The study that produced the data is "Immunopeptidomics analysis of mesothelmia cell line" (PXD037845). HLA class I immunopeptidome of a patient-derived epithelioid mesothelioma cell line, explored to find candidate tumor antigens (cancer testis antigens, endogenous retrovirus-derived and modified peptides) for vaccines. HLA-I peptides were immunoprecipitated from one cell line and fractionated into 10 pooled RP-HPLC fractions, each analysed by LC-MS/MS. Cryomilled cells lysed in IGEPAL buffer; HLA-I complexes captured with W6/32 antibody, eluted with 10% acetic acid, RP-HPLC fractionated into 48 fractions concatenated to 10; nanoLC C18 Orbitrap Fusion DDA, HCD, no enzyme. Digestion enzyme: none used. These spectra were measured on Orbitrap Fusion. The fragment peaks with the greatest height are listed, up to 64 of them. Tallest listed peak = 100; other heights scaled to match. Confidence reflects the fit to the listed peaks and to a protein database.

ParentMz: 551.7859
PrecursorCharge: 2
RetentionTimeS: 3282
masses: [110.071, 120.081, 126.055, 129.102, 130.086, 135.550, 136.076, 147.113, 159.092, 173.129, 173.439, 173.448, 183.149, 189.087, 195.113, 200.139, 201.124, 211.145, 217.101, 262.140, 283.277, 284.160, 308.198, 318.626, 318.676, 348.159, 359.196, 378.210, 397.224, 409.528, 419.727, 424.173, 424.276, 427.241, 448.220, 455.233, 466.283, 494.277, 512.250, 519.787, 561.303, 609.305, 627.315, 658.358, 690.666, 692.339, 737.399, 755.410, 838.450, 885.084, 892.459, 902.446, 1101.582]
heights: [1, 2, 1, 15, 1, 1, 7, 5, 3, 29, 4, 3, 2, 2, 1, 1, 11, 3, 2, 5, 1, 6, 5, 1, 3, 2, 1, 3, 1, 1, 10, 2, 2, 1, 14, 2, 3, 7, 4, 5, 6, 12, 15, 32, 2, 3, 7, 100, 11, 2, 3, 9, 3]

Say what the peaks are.
147.11 is y1+ +K | 262.14 is y2+ +D | 448.22 is y3+ +W | 561.30 is y4+ +I | 658.36 is y5+ +P | 755.41 is y6+ +P | 378.21 is y6++ | 902.45 is y7+ +M(+15.99) | 201.12 is b2+ +SL | 348.16 is b3+ +M(+15.99) | 129.10 is y1-H2O+ | 130.09 is y1-NH3+ | 737.40 is y6-H2O+ | 838.45 is y7-CH4SO+ | 284.16 is b3-CH4SO+ | 892.46 is b8-CH4SO+ | 173.13 is a2+ | 519.79 is prec-CH4SO++ | 183.15 is internal-PI-CO | 195.11 is internal-PP | 211.15 is internal-PI | 308.20 is internal-PPI | 397.22 is internal-PIW | 455.23 is internal-LM(+15.99)PP | 494.28 is internal-PPIW | 512.25 is internal-PIWD | 609.31 is internal-PPIWD | 159.09 is imm W

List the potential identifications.
SLM(+15.99)PPIWDK - 99%

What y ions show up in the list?
y1, y2, y3, y4, y5, y6 and y7.

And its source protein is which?
Thyrotroph embryonic factor (TEF, Q10587), residues 77 to 85.

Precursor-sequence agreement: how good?
Error in ppm: +4.0 (calculated m/z 551.7837).

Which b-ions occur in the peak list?
b2 and b3.